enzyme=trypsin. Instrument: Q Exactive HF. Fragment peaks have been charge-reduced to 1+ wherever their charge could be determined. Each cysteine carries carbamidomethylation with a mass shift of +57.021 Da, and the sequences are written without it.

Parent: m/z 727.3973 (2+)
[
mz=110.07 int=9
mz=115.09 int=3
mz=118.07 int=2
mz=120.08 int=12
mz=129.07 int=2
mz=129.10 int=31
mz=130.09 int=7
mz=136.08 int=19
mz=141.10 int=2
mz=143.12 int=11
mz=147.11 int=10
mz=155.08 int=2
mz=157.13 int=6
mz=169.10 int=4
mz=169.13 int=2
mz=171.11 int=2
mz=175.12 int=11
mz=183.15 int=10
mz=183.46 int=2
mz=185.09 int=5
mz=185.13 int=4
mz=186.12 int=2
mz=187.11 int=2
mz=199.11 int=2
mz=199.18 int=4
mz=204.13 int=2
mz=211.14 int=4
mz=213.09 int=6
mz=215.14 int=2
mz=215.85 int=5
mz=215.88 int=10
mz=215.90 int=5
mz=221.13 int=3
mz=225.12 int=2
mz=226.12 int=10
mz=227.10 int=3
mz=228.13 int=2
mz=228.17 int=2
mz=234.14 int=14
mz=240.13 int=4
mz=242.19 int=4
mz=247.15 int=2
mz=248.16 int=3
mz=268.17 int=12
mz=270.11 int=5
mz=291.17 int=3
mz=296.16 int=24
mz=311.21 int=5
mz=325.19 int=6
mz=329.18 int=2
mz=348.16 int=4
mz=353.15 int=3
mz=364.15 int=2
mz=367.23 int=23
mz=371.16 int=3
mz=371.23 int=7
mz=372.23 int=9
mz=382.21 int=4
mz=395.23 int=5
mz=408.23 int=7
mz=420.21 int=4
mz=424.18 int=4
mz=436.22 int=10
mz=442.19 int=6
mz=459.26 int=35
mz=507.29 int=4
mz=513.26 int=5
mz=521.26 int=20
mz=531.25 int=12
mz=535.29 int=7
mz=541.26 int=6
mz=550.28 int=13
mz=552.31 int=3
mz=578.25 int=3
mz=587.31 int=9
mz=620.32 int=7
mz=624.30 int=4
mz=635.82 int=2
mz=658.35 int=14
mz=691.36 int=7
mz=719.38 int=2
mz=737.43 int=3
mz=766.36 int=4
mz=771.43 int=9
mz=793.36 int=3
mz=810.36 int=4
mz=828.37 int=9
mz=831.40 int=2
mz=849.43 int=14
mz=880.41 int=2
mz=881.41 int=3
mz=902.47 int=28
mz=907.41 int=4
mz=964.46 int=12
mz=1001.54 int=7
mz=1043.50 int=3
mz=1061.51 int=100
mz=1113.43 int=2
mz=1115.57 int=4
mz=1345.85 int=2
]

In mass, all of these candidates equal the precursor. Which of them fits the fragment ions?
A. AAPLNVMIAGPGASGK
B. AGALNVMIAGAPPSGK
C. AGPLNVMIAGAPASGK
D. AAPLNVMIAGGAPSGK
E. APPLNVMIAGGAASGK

C fits best. Matched b and y ions: 4 for A, 4 for B, 13 for C, 5 for D and 4 for E.

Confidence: almost certain, 99%
Fragment matches: b2 129.07; y1-H2O 129.10; y1-NH3 130.09; y1 147.11; y2-H2O 186.12; y2-NH3 187.11; y2 204.13; b3 226.12; internal APA 240.13; internal GPL 268.17; y3 291.17; internal PLN 325.19; internal GPLN 382.21; b5-NH3 436.22; y5 459.26; y6-NH3 513.26; b6-NH3 535.29; b6 552.31; y7 587.31; y8 658.35; y9 771.43; y10 902.47; y11 1001.54; y12 1115.57